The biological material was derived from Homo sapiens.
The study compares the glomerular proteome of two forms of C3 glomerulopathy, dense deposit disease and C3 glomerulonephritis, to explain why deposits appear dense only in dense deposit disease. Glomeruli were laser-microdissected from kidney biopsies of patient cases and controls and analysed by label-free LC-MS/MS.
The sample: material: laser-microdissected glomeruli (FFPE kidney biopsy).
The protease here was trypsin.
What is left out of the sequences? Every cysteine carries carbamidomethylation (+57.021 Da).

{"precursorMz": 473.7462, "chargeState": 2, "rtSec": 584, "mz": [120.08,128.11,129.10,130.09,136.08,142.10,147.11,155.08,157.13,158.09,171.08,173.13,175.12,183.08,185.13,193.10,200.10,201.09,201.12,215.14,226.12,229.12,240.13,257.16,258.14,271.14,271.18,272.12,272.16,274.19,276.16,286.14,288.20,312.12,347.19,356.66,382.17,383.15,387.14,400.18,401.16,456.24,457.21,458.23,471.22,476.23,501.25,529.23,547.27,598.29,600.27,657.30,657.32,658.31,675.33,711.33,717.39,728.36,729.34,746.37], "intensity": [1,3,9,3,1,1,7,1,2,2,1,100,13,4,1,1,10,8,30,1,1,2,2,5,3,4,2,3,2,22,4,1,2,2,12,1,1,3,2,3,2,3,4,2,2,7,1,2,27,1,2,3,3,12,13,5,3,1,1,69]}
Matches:
1) SLAQAEAEK (prob. 99%)
Modified residues: none
Elemental formula: C39H67N11O16
Intensity explained: 78%
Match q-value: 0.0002
Protein match: Plectin (PLEC, Q15149)
Order not shown by the fragments: S1-L2
Assignments:
129.10	y1-H2O
130.09	y1-NH3
147.11	y1
157.13	int LA-CO
173.13	a2
183.08	int AE-H2O
185.13	int LA
200.10	int AQ
201.09	int AE
201.12	b2
258.14	y2-H2O
271.14	int AQA
272.12	int AEA
272.16	b3
276.16	y2
347.19	y3
400.18	int AQAE
401.16	int AEAE
458.23	y4-H2O
476.23	y4
547.27	y5
657.32	y6-H2O
658.31	y6-NH3
675.33	y6
728.36	y7-H2O
729.34	y7-NH3
746.37	y7